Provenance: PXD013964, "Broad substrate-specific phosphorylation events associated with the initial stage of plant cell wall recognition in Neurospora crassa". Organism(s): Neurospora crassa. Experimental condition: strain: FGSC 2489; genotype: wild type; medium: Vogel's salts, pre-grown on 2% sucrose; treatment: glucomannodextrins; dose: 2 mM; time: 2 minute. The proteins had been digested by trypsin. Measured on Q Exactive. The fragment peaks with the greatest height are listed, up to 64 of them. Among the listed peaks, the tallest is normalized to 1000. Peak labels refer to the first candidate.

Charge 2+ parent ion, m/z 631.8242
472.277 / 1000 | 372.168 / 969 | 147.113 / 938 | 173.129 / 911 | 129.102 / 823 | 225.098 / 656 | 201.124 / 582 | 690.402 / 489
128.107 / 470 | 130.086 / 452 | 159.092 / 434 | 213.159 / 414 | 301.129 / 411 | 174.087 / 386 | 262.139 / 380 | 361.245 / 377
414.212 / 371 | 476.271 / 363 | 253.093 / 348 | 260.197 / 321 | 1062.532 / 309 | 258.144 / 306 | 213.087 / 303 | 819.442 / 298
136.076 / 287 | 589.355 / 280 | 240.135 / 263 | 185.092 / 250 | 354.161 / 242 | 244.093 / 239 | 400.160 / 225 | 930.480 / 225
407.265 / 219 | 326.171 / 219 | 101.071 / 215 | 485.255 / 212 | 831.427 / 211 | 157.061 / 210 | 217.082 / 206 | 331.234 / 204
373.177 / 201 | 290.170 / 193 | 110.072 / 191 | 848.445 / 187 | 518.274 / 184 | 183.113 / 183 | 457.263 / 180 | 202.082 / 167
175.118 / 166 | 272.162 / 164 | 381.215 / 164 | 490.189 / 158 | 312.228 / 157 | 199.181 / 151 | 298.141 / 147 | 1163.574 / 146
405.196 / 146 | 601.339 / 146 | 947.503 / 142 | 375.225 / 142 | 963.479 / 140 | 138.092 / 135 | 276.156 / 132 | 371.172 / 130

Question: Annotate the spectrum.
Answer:
* 147.113 = y1 +K
* 260.197 = y2 +I
* 361.245 = y3 +T
* 476.271 = y4 +D
* 589.355 = y5 +L
* 690.402 = y6 +T
* 819.442 = y7 +E
* 947.503 = y8 +Q
* 1062.532 = y9 +D
* 1163.574 = y10 +T
* 201.124 = b2 +VT
* 129.102 = y1-H2O
* 130.086 = y1-NH3
* 930.480 = y8-NH3
* 183.113 = b2-H2O
* 298.141 = b3-H2O
* 173.129 = a2
* 101.071 = immonium Q

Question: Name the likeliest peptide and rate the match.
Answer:
#1 VTDQETLDTIK - 99%

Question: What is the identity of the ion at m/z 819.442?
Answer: The peak at m/z 819.442 is the ion y7, which here means the last 7 residues (ETLDTIK), charge 1+.

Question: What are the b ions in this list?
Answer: b2.

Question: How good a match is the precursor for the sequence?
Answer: The error is -5.0 ppm relative to the theoretical m/z of 631.8274.